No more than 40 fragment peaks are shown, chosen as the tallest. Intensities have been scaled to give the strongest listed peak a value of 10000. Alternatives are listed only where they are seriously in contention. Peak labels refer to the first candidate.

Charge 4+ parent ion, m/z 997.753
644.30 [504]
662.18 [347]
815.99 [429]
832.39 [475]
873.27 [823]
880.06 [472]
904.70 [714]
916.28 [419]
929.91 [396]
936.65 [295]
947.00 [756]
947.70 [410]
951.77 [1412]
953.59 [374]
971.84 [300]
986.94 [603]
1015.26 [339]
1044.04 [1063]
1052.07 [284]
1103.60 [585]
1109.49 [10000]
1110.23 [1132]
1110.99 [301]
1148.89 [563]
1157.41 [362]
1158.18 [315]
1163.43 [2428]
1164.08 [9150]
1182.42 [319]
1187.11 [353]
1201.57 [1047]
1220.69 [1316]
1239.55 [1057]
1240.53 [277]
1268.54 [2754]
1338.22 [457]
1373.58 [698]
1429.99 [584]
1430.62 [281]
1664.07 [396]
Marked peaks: 644.30 (b(7)-18); 662.18 (b(7)); 880.06 (y(17)^2+); 916.28 (y(26)^3+); 936.65 (y(18)^2+); 951.77 (b(19)^2+); 986.94 (y(19)^2+); 1109.49 (y(21)^2+); 1164.08 (y(33)^3+); 1201.57 (y(34)^3+); 1220.69 (y(35)^3+); 1239.55 (y(36)^3+); 1268.54 (y(37)^3+); 1338.22 (y(25)^2+); 1373.58 (y(26)^2+); 1664.07 (y(32)^2+)
Matches:
  ALSGGIYPVSAILAN[Deamidated]DEVMLTIKPGEHGSTYGGNPLGC[Carbamidomethyl]K, tentative, 40%
  ALSGGIYPVSAILANDEVMLTIKPGEHGSTYGGN[Deamidated]PLGC[Carbamidomethyl]K, doubtful, 20%
The fragments leave the site open.

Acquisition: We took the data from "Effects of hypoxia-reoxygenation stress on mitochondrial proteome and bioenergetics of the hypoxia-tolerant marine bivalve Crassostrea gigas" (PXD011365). This one is from Magallana gigas. Sample conditions: material: gill mitochondria; extract: phosphoprotein-enriched mitochondrial proteins. Digest: trypsin. Fragment m/z values are accurate only to about 0.5.